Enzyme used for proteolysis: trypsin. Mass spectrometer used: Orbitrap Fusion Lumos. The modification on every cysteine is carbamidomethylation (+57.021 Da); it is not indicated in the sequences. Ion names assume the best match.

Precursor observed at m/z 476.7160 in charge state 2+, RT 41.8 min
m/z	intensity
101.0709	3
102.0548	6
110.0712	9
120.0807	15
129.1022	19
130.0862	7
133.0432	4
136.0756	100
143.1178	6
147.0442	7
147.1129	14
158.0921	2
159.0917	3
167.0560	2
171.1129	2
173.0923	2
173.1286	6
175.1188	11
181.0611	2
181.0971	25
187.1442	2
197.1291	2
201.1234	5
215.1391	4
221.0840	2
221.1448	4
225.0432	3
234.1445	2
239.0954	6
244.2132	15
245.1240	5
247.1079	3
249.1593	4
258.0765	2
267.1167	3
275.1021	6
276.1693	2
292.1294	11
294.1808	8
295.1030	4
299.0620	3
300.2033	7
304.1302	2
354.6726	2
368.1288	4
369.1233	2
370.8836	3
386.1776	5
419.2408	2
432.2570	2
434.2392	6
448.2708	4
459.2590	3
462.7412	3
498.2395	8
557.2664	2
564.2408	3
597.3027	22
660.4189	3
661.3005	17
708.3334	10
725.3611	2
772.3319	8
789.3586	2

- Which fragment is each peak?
  147.1129	y1
294.1808	y2
498.2395	y4
661.3005	y5
789.3586	y6
292.1294	b2
129.1022	y1-H2O
130.0862	y1-NH3
276.1693	y2-H2O
434.2392	y4-CH4SO
597.3027	y5-CH4SO
725.3611	y6-CH4SO
772.3319	y6-NH3
275.1021	b2-NH3
368.1288	internal-YGM[+15.9949]
101.0709	imm Q
120.0807	imm F
136.0756	imm Y

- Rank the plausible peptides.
  YQYGM[+15.9949]FK, high, 99%

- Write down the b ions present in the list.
  b2.

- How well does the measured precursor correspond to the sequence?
  The expected m/z is 476.7153, making the error +1.5 ppm.